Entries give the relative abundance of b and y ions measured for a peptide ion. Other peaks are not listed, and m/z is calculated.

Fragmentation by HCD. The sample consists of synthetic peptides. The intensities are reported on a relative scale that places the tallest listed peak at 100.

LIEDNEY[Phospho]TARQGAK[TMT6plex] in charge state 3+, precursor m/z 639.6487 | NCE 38
	227.175 (41%) b2
	376.276 (43%) y1
	430.269 (19%) y6 2+
	480.793 (25%) y7 2+
	504.334 (30%) y3
	602.308 (50%) y8 2+
	632.393 (20%) y4
	666.829 (37%) y9 2+
	723.851 (71%) y10 2+
	781.364 (56%) y11 2+
	845.885 (100%) y12 2+
	902.427 (13%) y13 2+

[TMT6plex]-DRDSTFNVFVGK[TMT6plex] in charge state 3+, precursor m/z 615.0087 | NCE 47
	251.153 (6%) b2 2+
	308.666 (20%) b3 2+
	345.197 (11%) b1
	352.182 (3%) b4 2+
	376.276 (23%) y1
	402.706 (7%) b5 2+
	433.297 (100%) y2
	476.240 (13%) b6 2+
	501.298 (5%) b2
	532.366 (49%) y3
	533.262 (72%) b7 2+
	582.796 (6%) b8 2+
	616.325 (4%) b3
	656.330 (2%) b9 2+
	679.434 (22%) y4
	703.357 (2%) b4
	778.502 (3%) y5
	804.405 (5%) b5
	951.473 (5%) b6
	1065.516 (20%) b7
	1164.585 (2%) b8

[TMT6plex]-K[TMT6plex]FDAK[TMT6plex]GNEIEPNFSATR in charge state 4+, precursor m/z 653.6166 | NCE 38
	175.119 (40%) y1
	276.167 (6%) y2
	294.218 (10%) b1 2+
	347.204 (10%) y3
	367.752 (3%) b2 2+
	396.704 (12%) y7 2+
	425.265 (65%) b3 2+
	426.611 (5%) b5 3+
	434.236 (25%) y4
	445.618 (4%) b6 3+
	460.784 (3%) b4 2+
	483.632 (21%) b7 3+
	526.647 (100%) b8 3+
	564.341 (32%) b9 3+
	581.304 (20%) y5
	587.428 (3%) b1
	607.356 (60%) b10 3+
	639.413 (3%) b5 2+
	639.706 (5%) b11 3+
	667.924 (2%) b6 2+
	677.721 (7%) b12 3+
	695.347 (18%) y6
	724.945 (5%) b7 2+
	789.466 (19%) b8 2+
	792.400 (69%) y7
	813.116 (6%) b16 3+
	846.008 (7%) b9 2+
	849.523 (6%) b3
	881.968 (7%) y14 2+
	910.530 (13%) b10 2+
	921.442 (13%) y8
	1013.016 (2%) y16 2+
	1016.078 (3%) b12 2+
	1034.526 (6%) y9
	1163.569 (2%) y10
	1334.634 (2%) y12

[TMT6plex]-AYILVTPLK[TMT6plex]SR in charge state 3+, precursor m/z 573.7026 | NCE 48
	175.119 (24%) y1
	262.151 (6%) y2
	301.207 (57%) b1
	415.276 (9%) y5 2+
	464.271 (100%) b2
	465.800 (2%) y6 2+
	515.335 (2%) y7 2+
	571.877 (2%) y8 2+
	577.355 (84%) b3
	619.409 (3%) y3
	628.419 (1%) y9 2+
	690.439 (38%) b4
	732.493 (3%) y4
	789.507 (6%) b5
	829.546 (17%) y5
	890.555 (2%) b6
	930.593 (6%) y6
	1029.662 (8%) y7
	1142.746 (6%) y8
	1255.830 (1%) y9

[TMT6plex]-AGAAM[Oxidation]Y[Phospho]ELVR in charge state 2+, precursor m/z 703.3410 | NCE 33
	175.119 (100%) y1
	274.187 (18%) y2
	301.207 (40%) b1
	358.229 (17%) b2
	387.271 (24%) y3
	429.266 (23%) b3
	500.303 (20%) b4
	516.314 (3%) y4
	647.338 (8%) b5
	759.344 (3%) y5
	890.368 (1%) b6
	977.416 (3%) y7
	1019.411 (8%) b7
	1048.453 (2%) y8
	1105.475 (6%) y9
	1132.495 (8%) b8
	1231.563 (8%) b9

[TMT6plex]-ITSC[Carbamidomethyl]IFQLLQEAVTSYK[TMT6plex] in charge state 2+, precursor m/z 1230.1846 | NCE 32
	343.254 (56%) b1
	376.276 (83%) y1
	444.302 (25%) b2
	531.334 (21%) b3
	539.339 (40%) y2
	626.371 (54%) y3
	691.365 (56%) b4
	727.419 (92%) y4
	804.449 (80%) b5
	826.487 (42%) y5
	897.524 (54%) y6
	951.517 (68%) b6
	1026.567 (48%) y7
	1079.576 (100%) b7
	1154.625 (59%) y8
	1192.660 (87%) b8
	1267.710 (61%) y9
	1305.744 (46%) b9
	1380.794 (33%) y10
	1433.802 (25%) b10
	1508.852 (29%) y11
	1562.845 (25%) b11
	1633.882 (24%) b12
	1655.921 (30%) y12
	1732.951 (15%) b13
	1769.005 (11%) y13

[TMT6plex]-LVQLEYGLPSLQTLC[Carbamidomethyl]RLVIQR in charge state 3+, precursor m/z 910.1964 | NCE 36
	175.119 (44%) y1
	303.178 (9%) y2
	343.254 (75%) b1
	416.262 (9%) y3
	442.323 (44%) b2
	515.330 (5%) y4
	529.319 (4%) y8 2+
	570.381 (47%) b3
	628.414 (11%) y5
	683.465 (32%) b4
	784.515 (7%) y6
	792.456 (23%) y13 2+
	812.508 (48%) b5
	877.509 (26%) y15 2+
	959.041 (42%) y16 2+
	975.571 (15%) b6
	1023.562 (37%) y17 2+
	1032.593 (66%) b7
	1080.104 (31%) y18 2+
	1107.630 (6%) b17 2+
	1144.133 (52%) y19 2+
	1145.677 (45%) b8
	1157.164 (13%) b18 2+
	1193.667 (69%) y20 2+
	1213.706 (7%) b19 2+
	1277.735 (26%) b20 2+
	1286.736 (100%) y10

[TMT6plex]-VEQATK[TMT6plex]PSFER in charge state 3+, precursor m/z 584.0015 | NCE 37
	175.119 (87%) y1
	226.119 (2%) y3 2+
	304.162 (6%) y2
	329.239 (26%) b1
	451.230 (3%) y3
	458.281 (29%) b2
	496.790 (8%) y6 2+
	538.262 (3%) y4
	547.314 (8%) y7 2+
	558.345 (100%) b6 2+
	582.832 (12%) y8 2+
	586.340 (21%) b3
	606.871 (2%) b7 2+
	635.315 (46%) y5
	646.862 (26%) y9 2+
	650.387 (18%) b8 2+
	657.377 (15%) b4
	711.383 (51%) y10 2+
	723.922 (17%) b9 2+
	758.425 (11%) b5
	788.443 (71%) b10 2+
	992.573 (4%) y6
	1093.620 (6%) y7
	1115.682 (2%) b6
	1164.657 (5%) y8
	1292.716 (3%) y9
	1421.759 (6%) y10

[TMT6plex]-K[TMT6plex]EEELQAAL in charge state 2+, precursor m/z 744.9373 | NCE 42
	132.102 (8%) y1
	203.139 (6%) y2
	487.782 (100%) b4 2+
	544.324 (47%) b5 2+
	587.428 (6%) b1
	608.353 (72%) b6 2+
	643.871 (13%) b7 2+
	644.361 (6%) y6
	679.390 (2%) b8 2+
	716.471 (4%) b2
	845.513 (7%) b3
	974.556 (17%) b4
	1087.640 (8%) b5
	1215.698 (3%) b6

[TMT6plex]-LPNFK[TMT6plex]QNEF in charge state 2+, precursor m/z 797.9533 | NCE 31
	166.086 (1%) y1
	343.254 (50%) b1
	440.307 (1%) b2
	529.842 (5%) b5 2+
	554.350 (3%) b3
	593.871 (5%) b6 2+
	626.830 (11%) y8 2+
	650.893 (9%) b7 2+
	701.418 (10%) b4
	715.414 (23%) b8 2+
	894.488 (8%) y5
	1041.557 (8%) y6
	1058.676 (1%) b5
	1155.600 (4%) y7
	1252.652 (100%) y8

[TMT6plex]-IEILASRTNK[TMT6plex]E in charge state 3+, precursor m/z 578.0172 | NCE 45
	148.060 (28%) y1
	343.254 (43%) b1
	438.759 (2%) y5 2+
	472.297 (100%) b2
	505.318 (17%) y2
	506.821 (5%) b7 2+
	574.335 (6%) y8 2+
	585.381 (69%) b3
	619.361 (18%) y3
	630.877 (13%) y9 2+
	695.399 (15%) y10 2+
	698.465 (33%) b4
	720.409 (24%) y4
	769.502 (16%) b5
	856.534 (6%) b6
	1034.579 (3%) y7
	1147.663 (4%) y8

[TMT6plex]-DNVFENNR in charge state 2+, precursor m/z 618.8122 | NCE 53
	175.119 (44%) y1
	289.162 (8%) y2
	345.197 (63%) b1
	403.205 (12%) y3
	459.240 (100%) b2
	532.247 (3%) y4
	558.308 (32%) b3
	679.316 (2%) y5
	705.377 (6%) b4
	834.419 (1%) b5
	892.427 (2%) y7

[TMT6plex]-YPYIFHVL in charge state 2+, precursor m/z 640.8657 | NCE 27
	231.170 (3%) y2
	368.229 (10%) y3
	393.234 (5%) b1
	515.298 (3%) y4
	525.784 (100%) b6 2+
	575.318 (59%) b7 2+
	653.350 (3%) b3
	766.434 (14%) b4
	888.498 (2%) y7
	913.502 (43%) b5
	1050.561 (3%) b6